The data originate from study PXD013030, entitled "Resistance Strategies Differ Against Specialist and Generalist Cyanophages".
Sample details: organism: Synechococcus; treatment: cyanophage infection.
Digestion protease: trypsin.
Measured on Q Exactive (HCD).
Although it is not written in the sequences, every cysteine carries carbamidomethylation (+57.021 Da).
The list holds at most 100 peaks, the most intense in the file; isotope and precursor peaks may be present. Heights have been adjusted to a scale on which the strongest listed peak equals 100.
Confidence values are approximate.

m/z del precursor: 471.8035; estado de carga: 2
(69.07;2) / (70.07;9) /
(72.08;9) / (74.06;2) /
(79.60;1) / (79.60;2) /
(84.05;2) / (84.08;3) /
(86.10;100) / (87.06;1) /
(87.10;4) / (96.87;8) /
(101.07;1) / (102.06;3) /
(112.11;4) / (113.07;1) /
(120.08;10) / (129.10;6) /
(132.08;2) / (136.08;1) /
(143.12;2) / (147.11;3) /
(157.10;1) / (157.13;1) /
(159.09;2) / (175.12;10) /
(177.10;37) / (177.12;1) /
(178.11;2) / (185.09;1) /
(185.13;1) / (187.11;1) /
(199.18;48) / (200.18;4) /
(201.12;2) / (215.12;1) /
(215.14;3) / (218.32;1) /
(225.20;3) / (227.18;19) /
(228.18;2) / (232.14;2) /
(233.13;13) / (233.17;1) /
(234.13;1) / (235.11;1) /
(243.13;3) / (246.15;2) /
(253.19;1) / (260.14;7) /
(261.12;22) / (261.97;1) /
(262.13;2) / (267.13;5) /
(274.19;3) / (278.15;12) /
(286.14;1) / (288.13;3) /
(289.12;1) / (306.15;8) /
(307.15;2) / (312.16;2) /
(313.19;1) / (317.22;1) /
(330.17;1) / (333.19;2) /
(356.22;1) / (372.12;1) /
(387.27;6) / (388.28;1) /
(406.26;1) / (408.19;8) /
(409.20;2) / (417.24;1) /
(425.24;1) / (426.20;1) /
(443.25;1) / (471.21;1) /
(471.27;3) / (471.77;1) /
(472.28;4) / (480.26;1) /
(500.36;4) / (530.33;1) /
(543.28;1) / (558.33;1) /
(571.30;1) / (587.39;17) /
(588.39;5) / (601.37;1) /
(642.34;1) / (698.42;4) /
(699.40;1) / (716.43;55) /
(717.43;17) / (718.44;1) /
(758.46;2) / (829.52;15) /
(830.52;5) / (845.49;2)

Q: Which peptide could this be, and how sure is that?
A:
#1 ILESILVR 99%

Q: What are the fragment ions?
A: 72.08 V immonium | 84.05 E-H2O immonium | 86.10 L/I immonium | 87.10 L/I immonium isotope | 102.06 E immonium | 175.12 y1 | 199.18 a2 | 200.18 a2 isotope | 201.12 internal SI | 215.14 internal LE-CO | 227.18 b2 | 228.18 b2 isotope | 243.13 internal LE | 274.19 y2 | 312.16 internal LES-H2O | 330.17 internal LES | 356.22 b3 | 387.27 y3 | 388.28 y3 isotope | 406.26 y7-H2O^2 | 425.24 b4-H2O | 443.25 b4 | 500.36 y4 | 587.39 y5 | 588.39 y5 isotope | 698.42 y6-H2O | 699.40 y6-NH3 | 716.43 y6 | 717.43 y6 isotope | 718.44 y6 2nd isotope | 829.52 y7 | 830.52 y7 isotope